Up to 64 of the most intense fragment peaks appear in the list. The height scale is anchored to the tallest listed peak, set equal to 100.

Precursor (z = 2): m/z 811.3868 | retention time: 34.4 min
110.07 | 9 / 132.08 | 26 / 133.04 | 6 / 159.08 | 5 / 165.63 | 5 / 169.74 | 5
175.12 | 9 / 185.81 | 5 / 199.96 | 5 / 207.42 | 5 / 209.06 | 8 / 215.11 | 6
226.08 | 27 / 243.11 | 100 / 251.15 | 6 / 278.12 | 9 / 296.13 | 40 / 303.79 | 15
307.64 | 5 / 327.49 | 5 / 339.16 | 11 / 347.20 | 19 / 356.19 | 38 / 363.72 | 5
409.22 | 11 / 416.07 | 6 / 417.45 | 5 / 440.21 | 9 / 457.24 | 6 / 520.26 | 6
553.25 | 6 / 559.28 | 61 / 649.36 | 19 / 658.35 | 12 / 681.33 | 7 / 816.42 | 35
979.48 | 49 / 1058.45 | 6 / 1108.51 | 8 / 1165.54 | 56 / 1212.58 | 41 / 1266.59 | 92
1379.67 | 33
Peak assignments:
175.12,y1 +R
347.20,y3 +TA
559.28,y5 +PD
658.35,y6 +V
816.42,y8 +GT
979.48,y9 +Y
1108.51,y10 +E
1165.54,y11 +G
1266.59,y12 +T
1379.67,y13 +L
243.11,b2 +NQ
356.19,b3 +L
457.24,b4 +T
681.33,y13-H2O^2
226.08,b2-NH3
339.16,b3-NH3
440.21,b4-NH3
215.11,a2
159.08,int. TG
Call: NQLTGEYGTVPDTAR
Estimated confidence: fairly high
Could also be: none
Theoretical neutral mass: 1620.7744 Da
Error: -9.4 ppm
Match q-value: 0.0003
Protein: Aconitate hydratase, mitochondrial (LOC116305965, A0A6P8IWQ4)
Position in protein: 634-648
Neutral mass: 1620.759 Da
Residues the ladder does not order: N1-Q2, G8-T9, P11-D12, T13-A14

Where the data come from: The sample was prepared from Actinia fragacea. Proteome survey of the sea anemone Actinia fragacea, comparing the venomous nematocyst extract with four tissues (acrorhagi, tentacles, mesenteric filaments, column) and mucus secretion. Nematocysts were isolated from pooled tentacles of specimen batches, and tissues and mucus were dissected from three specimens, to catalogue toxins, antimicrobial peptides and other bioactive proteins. SDT lysis with sonication (tissues homogenised), FASP with trypsin digestion, C18 desalting; nano-LC-MS/MS on PepMap C18 column, Q Exactive HF, positive mode, data-dependent top-15 acquisition. Digestion protease: trypsin. Acquisition: HCD on Q Exactive HF.